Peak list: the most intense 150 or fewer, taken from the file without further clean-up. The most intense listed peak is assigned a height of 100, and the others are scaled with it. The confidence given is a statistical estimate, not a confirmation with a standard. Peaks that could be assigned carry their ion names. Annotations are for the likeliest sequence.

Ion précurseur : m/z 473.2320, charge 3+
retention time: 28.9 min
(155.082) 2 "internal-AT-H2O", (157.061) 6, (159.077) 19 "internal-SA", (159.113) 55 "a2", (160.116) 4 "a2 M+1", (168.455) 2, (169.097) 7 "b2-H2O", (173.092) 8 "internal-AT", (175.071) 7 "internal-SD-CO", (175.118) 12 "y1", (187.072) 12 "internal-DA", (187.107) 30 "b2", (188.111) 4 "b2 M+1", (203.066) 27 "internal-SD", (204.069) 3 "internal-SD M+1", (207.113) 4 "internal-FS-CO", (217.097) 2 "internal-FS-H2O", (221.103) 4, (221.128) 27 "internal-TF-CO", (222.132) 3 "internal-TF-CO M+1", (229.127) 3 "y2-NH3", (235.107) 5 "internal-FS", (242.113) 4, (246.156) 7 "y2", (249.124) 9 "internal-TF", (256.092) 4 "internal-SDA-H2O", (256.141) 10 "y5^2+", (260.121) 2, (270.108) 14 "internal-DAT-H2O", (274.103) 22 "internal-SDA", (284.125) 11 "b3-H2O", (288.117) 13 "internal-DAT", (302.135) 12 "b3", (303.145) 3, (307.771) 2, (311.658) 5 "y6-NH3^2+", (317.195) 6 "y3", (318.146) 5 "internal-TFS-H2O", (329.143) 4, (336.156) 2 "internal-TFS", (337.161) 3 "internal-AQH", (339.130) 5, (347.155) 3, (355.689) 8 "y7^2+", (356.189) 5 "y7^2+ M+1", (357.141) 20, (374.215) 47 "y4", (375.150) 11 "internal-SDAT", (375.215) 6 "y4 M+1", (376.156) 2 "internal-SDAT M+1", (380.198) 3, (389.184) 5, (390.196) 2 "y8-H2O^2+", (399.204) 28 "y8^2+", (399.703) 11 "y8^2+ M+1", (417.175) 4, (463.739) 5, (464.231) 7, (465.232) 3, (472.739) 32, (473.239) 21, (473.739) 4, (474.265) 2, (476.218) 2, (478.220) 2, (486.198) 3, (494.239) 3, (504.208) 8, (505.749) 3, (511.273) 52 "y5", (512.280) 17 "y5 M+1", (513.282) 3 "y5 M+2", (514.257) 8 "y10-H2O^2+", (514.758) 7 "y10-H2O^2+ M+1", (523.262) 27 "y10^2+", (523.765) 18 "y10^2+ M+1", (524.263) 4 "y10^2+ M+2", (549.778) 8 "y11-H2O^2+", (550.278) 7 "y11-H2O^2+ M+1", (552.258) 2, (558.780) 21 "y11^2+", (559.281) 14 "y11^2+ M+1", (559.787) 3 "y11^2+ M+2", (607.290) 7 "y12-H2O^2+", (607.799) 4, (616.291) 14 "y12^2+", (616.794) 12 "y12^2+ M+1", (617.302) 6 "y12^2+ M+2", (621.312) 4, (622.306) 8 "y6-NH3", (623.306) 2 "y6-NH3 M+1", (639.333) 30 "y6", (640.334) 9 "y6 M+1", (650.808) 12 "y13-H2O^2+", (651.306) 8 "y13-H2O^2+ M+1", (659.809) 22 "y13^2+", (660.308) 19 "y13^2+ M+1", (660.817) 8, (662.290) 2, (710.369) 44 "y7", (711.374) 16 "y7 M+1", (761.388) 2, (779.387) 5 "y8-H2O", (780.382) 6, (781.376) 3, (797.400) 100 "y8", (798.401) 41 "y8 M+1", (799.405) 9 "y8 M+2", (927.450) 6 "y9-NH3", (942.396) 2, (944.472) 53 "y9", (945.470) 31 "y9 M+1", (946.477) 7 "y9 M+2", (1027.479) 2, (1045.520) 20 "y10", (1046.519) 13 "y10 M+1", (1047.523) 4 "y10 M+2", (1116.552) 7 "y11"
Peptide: VSDATFSAQHGAAR (confident)
Theoretical neutral mass: 1416.6746 Da
Cleavages seen: 13 of 13
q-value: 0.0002
From protein: LEA8 (RvY_08658-1, A0A1D1V6M5)
Measured neutral mass: 1416.674 Da
Stretches of unproven order: none

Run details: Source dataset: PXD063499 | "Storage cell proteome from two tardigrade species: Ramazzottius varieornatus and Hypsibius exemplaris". Species listed for the study: Ramazzottius varieornatus and Hypsibius exemplaris. Storage cells from 100 starved adults per replicate isolated in HBSS, filtered (35 µm), processed with iST kit (lysis, trypsin digestion); nanoLC C18 120 min gradient, Orbitrap Exploris 480 with FAIMS (CV -45/-60), DDA HCD. Recorded for this sample: material: storage cells; treatment: starved 48 h. The digestion used trypsin. Instrument: Orbitrap Exploris 480 (fragmentation by HCD).